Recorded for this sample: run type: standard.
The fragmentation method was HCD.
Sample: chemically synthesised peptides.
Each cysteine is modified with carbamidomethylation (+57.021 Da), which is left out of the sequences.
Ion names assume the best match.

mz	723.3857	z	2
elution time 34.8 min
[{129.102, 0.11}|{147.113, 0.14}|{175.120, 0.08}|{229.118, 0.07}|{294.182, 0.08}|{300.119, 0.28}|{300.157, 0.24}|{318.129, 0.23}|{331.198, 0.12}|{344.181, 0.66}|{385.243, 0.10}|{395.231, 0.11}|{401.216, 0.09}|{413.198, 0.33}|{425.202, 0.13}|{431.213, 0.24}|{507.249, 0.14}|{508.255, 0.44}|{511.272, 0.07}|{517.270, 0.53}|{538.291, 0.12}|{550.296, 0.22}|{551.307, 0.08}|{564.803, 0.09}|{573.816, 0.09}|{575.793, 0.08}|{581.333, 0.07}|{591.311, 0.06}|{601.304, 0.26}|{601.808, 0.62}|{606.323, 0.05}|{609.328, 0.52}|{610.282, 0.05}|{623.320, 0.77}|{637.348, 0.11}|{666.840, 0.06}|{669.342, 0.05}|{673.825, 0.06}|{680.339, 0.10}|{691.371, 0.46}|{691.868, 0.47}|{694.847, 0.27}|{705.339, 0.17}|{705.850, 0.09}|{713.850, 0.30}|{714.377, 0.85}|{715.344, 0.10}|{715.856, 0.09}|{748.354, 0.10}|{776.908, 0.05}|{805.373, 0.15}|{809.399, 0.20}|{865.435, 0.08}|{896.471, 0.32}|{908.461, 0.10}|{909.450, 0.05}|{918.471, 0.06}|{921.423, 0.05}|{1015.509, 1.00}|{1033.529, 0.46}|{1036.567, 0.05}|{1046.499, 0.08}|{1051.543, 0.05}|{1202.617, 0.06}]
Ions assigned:
y_1-H2O: 129.10
y_1: 147.11
b_2: 229.12
y_2: 294.18
b_3: 300.16
y_3: 395.23
y_9-H2O++: 508.26
y_9++: 517.27
b_5: 550.30
y_10-H2O++: 564.80
y_10++: 573.82
y_5: 581.33
y_11++: 609.33
y_12++: 666.84
parent-H2O++: 714.38
b_7-H2O: 748.35
b_8: 865.44
y_8: 896.47
y_9-H2O: 1015.51
y_9: 1033.53
b_10: 1051.54
Best hit: LDAIHSEVSVTFK
Certainty: confident, 99%
PTMs: none; Monoisotopic mass: 1444.7562 Da; Share of listed intensity explained: 42%; Precursor neutral mass: 1444.757 Da; Stretches of unproven order: S6-V8, S9-V10